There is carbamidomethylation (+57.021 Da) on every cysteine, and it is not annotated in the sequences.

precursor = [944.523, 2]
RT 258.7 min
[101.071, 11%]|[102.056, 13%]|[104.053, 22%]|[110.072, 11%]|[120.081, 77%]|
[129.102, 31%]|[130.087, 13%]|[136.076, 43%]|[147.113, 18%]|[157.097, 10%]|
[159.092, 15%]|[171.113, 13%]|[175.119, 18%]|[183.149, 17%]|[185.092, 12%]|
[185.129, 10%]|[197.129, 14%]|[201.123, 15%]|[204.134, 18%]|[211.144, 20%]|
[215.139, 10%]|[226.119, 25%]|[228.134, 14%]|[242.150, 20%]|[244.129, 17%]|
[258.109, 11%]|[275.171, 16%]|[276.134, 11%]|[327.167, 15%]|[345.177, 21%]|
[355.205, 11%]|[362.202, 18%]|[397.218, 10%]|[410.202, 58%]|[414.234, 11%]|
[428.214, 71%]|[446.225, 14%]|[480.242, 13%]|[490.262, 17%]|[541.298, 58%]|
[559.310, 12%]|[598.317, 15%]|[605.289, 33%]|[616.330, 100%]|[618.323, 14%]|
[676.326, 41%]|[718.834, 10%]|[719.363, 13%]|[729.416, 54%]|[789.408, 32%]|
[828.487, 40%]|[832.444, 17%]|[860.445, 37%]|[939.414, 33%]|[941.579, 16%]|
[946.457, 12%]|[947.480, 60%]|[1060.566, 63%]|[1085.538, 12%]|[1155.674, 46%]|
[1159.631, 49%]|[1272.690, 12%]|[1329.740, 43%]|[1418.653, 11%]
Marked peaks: 147.113 [y1] | 204.134 [y2] | 275.171 [y3] | 362.202 [y4] | 490.262 [y5] | 605.289 [y6] | 676.326 [y7] | 789.408 [y8] | 860.445 [y9] | 947.480 [y10] | 1060.566 [y11] | 1159.631 [y12] | 1329.740 [y14] | 244.129 [b2] | 345.177 [b3] | 446.225 [b4] | 559.310 [b5] | 616.330 [b6] | 729.416 [b7] | 828.487 [b8] | 129.102 [y1-H2O] | 130.087 [y1-NH3] | 226.119 [b2-H2O] | 327.167 [b3-H2O] | 428.214 [b4-H2O] | 541.298 [b5-H2O] | 598.317 [b6-H2O] | 171.113 [int(LG)] | 185.129 [int(AL)] | 197.129 [int(LT-H2O)] | 201.123 [int(IS)] | 215.139 [int(LT)] | 101.071 [Q immonium]
Possible identities:
1. [+43.0058]-SLTTLGLVISALADQSAGK: very strong, 99%
Source protein: Kinesin-like protein KIF13B (KIF13B, Q9NQT8); Residues: 279-297; Precursor neutral mass: 1887.031 Da; Residues whose order the peaks leave open: S1-L2

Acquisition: The analysed material came from Homo sapiens. Conditions of this sample: material: cell line; strain: SNU119. The protease here was trypsin. Precursors were fragmented using HCD.